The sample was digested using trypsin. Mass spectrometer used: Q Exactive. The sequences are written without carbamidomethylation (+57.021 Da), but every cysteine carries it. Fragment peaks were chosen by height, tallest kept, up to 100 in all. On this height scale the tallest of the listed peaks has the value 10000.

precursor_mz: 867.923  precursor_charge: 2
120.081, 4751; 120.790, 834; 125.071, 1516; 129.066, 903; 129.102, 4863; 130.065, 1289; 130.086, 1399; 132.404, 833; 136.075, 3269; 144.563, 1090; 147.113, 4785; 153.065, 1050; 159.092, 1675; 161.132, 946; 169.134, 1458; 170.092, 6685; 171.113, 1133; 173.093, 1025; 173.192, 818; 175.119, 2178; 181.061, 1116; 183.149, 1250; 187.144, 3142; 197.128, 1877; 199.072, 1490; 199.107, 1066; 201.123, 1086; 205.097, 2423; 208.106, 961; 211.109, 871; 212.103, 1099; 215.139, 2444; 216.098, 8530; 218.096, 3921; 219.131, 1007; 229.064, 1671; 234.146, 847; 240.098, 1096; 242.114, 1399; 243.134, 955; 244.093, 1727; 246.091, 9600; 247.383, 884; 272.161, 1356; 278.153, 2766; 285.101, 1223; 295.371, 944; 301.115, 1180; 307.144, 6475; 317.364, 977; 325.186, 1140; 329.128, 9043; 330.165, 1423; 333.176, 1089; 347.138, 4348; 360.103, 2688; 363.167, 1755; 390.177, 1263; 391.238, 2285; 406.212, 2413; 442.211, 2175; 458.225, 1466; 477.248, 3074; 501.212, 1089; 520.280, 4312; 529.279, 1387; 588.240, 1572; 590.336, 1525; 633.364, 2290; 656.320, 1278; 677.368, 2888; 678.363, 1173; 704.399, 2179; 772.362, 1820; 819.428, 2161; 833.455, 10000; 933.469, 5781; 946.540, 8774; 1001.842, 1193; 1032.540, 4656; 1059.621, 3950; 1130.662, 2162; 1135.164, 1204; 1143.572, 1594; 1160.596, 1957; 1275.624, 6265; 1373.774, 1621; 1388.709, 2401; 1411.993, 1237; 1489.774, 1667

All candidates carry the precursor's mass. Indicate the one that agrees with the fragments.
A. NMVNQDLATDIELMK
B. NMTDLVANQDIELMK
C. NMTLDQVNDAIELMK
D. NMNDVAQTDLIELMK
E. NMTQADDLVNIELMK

Select C (NMTLDQVNDAIELMK). Matched b and y ions stand at 7 for A, 10 for B, 14 for C, 7 for D and 9 for E.

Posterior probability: 99%
Peak annotations:
y1: 147.113
y2: 278.153
y3: 391.238
y4: 520.280
y5: 633.364
y6: 704.399
y7: 819.428
y8: 933.469
y9: 1032.540
y10: 1160.596
y11: 1275.624
y12: 1388.709
b2: 246.091
b3: 347.138
y1-18: 129.102
y1-17: 130.086
y10-17: 1143.572
b2-17: 229.064
b3-18: 329.128
b4-18: 442.211
a2: 218.096
internal-NDA: 301.115
internal-TLD: 330.165
internal-TLDQ: 458.225